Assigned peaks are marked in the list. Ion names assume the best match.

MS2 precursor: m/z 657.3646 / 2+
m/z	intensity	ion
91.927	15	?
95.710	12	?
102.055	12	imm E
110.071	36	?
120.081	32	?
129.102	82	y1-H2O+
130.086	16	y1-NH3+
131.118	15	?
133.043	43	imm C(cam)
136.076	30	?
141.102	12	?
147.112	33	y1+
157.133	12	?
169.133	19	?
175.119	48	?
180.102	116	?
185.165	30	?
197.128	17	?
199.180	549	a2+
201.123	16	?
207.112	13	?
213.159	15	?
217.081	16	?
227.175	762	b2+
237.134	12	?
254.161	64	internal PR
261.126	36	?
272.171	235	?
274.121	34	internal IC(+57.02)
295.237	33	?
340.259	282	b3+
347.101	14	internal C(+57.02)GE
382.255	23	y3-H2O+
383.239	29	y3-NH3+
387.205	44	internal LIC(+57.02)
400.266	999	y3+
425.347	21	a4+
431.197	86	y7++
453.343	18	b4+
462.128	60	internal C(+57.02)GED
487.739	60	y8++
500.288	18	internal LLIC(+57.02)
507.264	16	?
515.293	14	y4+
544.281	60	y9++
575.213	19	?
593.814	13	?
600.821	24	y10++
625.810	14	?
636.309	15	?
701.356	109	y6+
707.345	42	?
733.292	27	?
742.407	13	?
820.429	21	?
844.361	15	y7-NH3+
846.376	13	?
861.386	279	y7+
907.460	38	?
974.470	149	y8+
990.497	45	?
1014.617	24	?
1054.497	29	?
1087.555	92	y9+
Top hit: LLLIC(+57.02)GEDPRK
Probability correct: 0.99
Modified residues: carbamidomethylation on C5; Source protein: Biotin and thiamin synthesis associated (Cthe_0654, A3DD60); Residues: 130-140

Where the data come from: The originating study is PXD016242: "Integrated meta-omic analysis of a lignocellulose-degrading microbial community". The sample: organism: SEM1b microbial consortium (Ruminiclostridium thermocellum, Coprothermobacter proteolyticus, Methanothermobacter thermautotrophicus and others); material: cells from culture; medium: spruce cellulose medium; time: 18 h. Digestion protease: trypsin. Instrument and fragmentation method: Q Exactive, HCD.